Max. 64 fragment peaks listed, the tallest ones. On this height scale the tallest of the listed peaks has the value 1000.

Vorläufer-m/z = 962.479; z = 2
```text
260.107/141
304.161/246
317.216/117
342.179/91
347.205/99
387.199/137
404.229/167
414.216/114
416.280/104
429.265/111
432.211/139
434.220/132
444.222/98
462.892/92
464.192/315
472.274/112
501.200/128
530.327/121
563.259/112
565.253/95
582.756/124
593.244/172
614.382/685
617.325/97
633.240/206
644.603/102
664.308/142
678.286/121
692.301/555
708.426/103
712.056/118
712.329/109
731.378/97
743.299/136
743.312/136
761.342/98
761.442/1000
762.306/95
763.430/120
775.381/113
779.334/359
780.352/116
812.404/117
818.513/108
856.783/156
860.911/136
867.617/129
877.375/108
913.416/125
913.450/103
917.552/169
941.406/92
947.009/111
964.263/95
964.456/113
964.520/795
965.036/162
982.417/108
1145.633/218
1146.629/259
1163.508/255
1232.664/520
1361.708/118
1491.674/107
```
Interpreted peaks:
ion	m/z
b3+	304.16
y3+	317.22
b5-H2O+	414.22
y4+	416.28
b6+	563.26
y6+	614.38
a7+	664.31
b7+	692.30
y7+	761.44
y15++	775.38
b8+	779.33
y9+	917.55
y11+	1145.63
y11+ M+1	1146.63
b12+	1163.51
y12+	1232.66
y13+	1361.71
Possible sequences:
1) VGFAGMESPMGVFPTVLGK (confident)
Mods: none | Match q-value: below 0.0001 | Measured neutral mass: 1922.943 Da

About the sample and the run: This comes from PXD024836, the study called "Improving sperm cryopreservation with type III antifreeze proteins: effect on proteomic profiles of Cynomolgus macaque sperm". Conditions of this sample: organism: Macaca fascicularis; material: sperm. Digestion of the proteins employed trypsin. The mass spectrometer used for acquisition was timsTOF Pro.